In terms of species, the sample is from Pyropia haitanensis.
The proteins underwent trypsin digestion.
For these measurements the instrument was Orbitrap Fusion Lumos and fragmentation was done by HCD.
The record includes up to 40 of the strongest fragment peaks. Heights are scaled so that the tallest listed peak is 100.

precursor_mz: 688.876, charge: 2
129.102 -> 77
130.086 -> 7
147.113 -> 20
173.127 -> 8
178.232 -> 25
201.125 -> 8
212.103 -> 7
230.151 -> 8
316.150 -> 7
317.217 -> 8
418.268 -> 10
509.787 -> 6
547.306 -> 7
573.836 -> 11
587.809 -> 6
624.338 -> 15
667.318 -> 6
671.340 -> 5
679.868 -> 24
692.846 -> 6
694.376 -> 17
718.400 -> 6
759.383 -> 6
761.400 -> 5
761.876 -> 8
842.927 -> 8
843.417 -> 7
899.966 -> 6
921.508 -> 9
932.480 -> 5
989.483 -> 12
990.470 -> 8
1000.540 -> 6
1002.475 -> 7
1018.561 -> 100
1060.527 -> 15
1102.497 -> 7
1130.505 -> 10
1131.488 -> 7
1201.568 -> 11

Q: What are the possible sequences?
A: ETKPNIFETGIK
Match probability: 0.99

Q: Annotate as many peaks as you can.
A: 129.102 (y1-H2O) | 130.086 (y1-NH3) | 147.113 (y1) | 212.103 (internal PN) | 230.151 (internal TK) | 317.217 (y3) | 418.268 (y4) | 509.787 (y9^2) | 547.306 (y5) | 573.836 (y10^2) | 679.868 (parent-H2O^2) | 694.376 (y6) | 921.508 (y8) | 1000.540 (y9-H2O) | 1018.561 (y9) | 1060.527 (b9)

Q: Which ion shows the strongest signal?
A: m/z 1018.561 is assigned as y9, that is, the last 9 residues (PNIFETGIK), charge 1+.

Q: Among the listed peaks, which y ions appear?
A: y1, y3, y4, y5, y6, y8, y9 and y10.

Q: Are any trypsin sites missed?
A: None were missed.

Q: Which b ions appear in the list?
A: b9.